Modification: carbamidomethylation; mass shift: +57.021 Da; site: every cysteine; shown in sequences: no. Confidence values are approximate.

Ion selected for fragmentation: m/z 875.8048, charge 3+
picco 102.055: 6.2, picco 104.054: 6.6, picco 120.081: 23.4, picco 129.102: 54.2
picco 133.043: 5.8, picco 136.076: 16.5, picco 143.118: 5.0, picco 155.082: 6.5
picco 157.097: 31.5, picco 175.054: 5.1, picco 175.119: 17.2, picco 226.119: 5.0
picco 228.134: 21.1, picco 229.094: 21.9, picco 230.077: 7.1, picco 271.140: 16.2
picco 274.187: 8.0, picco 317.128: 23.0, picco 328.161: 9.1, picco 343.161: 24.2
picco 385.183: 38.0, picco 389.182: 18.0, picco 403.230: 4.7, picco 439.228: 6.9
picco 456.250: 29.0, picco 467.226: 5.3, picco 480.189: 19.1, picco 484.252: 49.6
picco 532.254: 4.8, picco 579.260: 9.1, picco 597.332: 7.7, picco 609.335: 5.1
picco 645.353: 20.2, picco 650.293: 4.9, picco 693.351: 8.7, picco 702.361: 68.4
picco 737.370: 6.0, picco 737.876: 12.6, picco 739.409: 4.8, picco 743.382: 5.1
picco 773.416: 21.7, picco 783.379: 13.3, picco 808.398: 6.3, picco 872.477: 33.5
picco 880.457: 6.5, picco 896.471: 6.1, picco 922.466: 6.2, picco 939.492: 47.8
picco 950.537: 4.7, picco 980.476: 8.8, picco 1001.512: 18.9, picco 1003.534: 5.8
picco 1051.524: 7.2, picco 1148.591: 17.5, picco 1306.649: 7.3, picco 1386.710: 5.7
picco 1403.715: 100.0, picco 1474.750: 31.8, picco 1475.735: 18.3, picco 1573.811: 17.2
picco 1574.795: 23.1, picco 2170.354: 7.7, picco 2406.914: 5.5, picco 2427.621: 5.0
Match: [Carbamyl]-INNVIDNLIVAPGTFEVQIEEVR (99%)
Mods: carbamylation on the N-terminus
Formula: C116H189N31O38
Calculated mass: 2624.3810 Da
Precursor error: +4.4 ppm
Share of listed intensity explained: 73%
Cleavages seen: 18 of 22
Source protein: Interleukin enhancer-binding factor 2 (ILF2, Q12905)
Location: 81-103
Order not shown by the fragments: D6-L8, G13-T14, I19-E20
Interpreted peaks: y12 at 1403.715, y12++ at 702.361, a1 at 129.102, b4 at 484.252, b8 at 939.492, b3 at 385.183, y7 at 872.477, y13 at 1474.750, b1 at 157.097, internal IDN at 343.161, immonium F at 120.081, internal NN at 229.094, y6 at 773.416, internal NL at 228.134, y5 at 645.353, y8 at 1001.512, y9 at 1148.591, y1 at 175.119, y14 at 1573.811, b2 at 271.140, y13++ at 737.876, internal NNV at 328.161, y12-H2O++ at 693.351, y2 at 274.187, b5 at 597.332, y11 at 1306.649, internal DN at 230.077, internal PG at 155.082, b7-H2O at 808.398, immonium E at 102.055, b8-NH3 at 922.466, y12-NH3 at 1386.710, b4-NH3 at 467.226, internal APG at 226.119, y3 at 403.230

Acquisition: The biological source of the sample is Homo sapiens. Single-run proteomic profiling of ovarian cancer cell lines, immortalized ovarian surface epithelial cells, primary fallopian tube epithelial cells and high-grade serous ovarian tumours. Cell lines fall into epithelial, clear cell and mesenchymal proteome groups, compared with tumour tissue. Conditions of this sample: material: cell line; strain: TOV112D. Digested with trypsin. Spectra were acquired by HCD fragmentation.